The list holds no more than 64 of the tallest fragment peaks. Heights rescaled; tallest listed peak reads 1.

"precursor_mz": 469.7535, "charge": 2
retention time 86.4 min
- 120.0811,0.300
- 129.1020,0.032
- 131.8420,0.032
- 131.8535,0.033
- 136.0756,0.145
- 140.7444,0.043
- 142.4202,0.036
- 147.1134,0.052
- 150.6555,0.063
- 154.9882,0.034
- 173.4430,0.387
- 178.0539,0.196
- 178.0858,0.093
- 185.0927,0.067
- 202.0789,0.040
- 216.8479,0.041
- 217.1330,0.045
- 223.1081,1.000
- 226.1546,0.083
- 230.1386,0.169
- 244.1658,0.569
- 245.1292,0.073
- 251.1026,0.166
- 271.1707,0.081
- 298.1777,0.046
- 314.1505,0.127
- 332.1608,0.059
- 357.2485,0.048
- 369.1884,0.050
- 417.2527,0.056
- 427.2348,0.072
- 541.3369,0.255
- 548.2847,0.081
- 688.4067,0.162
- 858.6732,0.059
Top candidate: SYFPSIPK - 0.99
PTMs: none; Chemical formula: C46H67N9O12; Mass error: +1.6 ppm; Intensity explained: 69%; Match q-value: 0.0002; Protein match: Unconventional myosin-VIIa (Myo7a, P97479); Protein positions: 2051-2058; Taxon: Mus musculus; Precursor neutral mass: 937.492 Da
Marked peaks:
* 120.0811 = imm. F
* 129.1020 = y1-H2O
* 136.0756 = imm. Y
* 147.1134 = y1
* 185.0927 = PS internal
* 217.1330 = FP-CO internal
* 223.1081 = a2
* 226.1546 = y2-H2O
* 244.1658 = y2
* 245.1292 = FP internal
* 251.1026 = b2
* 271.1707 = y5(2+)
* 298.1777 = PSI internal
* 314.1505 = FPS-H2O internal
* 332.1608 = FPS internal
* 357.2485 = y3
* 541.3369 = y5
* 688.4067 = y6

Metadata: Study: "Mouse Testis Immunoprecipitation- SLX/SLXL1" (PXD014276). The sample derives from Mus musculus. The sample: material: testis lysate; treatment: SLX/SLXL1 antibody immunoprecipitation. Proteolysis: trypsin. Fragmentation by HCD.